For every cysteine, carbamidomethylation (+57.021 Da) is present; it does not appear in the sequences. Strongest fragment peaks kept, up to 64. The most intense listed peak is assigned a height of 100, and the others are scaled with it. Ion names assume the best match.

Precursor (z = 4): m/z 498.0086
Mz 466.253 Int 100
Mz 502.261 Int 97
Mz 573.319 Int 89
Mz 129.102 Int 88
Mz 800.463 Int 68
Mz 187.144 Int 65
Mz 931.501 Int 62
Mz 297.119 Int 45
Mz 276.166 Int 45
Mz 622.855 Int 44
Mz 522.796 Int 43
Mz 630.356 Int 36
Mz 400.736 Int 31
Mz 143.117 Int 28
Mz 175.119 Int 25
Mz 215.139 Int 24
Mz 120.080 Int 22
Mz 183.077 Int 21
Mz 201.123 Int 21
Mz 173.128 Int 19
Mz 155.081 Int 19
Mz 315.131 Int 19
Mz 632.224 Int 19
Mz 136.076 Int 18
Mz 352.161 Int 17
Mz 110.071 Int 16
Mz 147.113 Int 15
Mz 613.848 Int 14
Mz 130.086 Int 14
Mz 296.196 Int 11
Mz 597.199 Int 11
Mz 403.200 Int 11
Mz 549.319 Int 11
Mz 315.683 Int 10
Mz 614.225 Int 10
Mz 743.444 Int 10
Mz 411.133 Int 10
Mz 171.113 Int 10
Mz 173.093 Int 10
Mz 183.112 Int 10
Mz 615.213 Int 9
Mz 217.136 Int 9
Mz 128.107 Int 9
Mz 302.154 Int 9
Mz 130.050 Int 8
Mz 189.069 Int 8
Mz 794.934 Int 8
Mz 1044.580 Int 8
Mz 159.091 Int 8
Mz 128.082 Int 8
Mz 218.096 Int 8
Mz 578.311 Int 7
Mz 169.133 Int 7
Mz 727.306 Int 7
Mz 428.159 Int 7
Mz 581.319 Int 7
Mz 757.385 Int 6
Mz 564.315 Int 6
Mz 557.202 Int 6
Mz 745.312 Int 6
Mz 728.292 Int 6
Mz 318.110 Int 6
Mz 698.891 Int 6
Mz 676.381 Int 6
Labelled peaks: 175.119 = y1 +R; 276.166 = y2 +T; 502.261 = y4 +PE; 630.356 = y5 +K; 315.683 = y5(2+); 743.444 = y6 +L; 800.463 = y7 +G; 400.736 = y7(2+); 931.501 = y8 +M; 466.253 = y8(2+); 1044.580 = y9 +I; 522.796 = y9(2+); 573.319 = y10(2+) +T; 622.855 = y11(2+) +V; 315.131 = b3 +EAN; 632.224 = b6 +MEG; 745.312 = b7 +I; 564.315 = y10-18(2+); 613.848 = y11-18(2+); 183.077 = b2-18; 297.119 = b3-18; 428.159 = b4-18; 557.202 = b5-18; 614.225 = b6-18; 615.213 = b6-17; 727.306 = b7-18; 728.292 = b7-17; 173.093 = a2; 143.117 = internal-GI-28; 171.113 = internal-GI; 173.128 = internal-VT-28; 183.112 = internal-VT-18; 187.144 = internal-TI-28; 189.069 = internal-MG; 201.123 = internal-VT; 215.139 = internal-TI; 302.154 = internal-IMG; 318.110 = internal-MEG; 403.200 = internal-TIMG
Putative IDs:
1) EANMEGIVTIMGLKPETR (confidence 99%)
PTMs: none; Elemental formula: C84H145N23O28S2; Monoisotopic mass: 1988.0071 Da; Error: -0.9 ppm; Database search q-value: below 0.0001; Source protein: Neural cell adhesion molecule 1 (Ncam1, P13595); Position in protein: 555-572; Organism: Mus musculus; Precursor neutral mass: 1988.005 Da; Stretches of unproven order: E1-N3, M4-G6, P15-E16

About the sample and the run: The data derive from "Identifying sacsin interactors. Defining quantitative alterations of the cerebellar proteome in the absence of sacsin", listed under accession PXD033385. The study's record names Homo sapiens and Mus musculus. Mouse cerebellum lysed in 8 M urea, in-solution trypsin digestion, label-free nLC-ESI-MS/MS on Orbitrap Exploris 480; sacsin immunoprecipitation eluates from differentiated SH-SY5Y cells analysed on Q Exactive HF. Recorded for this sample: strain: C57BL/6; material: cerebellum; genotype: wild type; extract: whole tissue lysate (8 M urea); method: Orbitrap Exploris 480. The protein sample was treated with trypsin for digestion. Which fragmentation method? HCD.